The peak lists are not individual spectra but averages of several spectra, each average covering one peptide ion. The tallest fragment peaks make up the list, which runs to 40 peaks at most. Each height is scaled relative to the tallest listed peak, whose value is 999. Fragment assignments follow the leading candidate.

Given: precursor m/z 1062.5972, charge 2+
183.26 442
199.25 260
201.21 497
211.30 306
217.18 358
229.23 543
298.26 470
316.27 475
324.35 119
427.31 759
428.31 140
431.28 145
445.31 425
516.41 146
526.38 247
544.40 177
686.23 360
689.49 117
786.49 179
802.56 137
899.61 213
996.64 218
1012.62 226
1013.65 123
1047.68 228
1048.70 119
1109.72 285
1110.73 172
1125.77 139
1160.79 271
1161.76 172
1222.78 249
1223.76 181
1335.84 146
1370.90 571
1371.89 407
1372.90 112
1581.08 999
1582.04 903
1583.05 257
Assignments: 201.21 is a2 | 211.30 is b2-18 | 229.23 is b2 | 298.26 is b3-18 | 316.27 is b3 | 427.31 is b4-18 | 428.31 is b4-18 iso1 | 445.31 is b4 | 516.41 is a5 | 526.38 is b5-18 | 544.40 is b5 | 686.23 is y12^2 | 1047.68 is y9 | 1048.70 is y9 iso1 | 1160.79 is y10 | 1161.76 is y10 iso1 | 1370.90 is y12 | 1371.89 is y12 iso1 | 1581.08 is y14 | 1582.04 is y14 iso1
Match: DLSEVPLPILSDMEILLVK [0.90]
Bond coverage: 7 of 18
Protein: Lon protease homolog 2, peroxisomal (LON1, P93647)
Residues whose order the peaks leave open: D1-L2, P6-L7, P8-I9, S11-K19

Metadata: Biological source: Zea mays. Fragmentation method: HCD. Fragment tolerance: 0.5 m/z.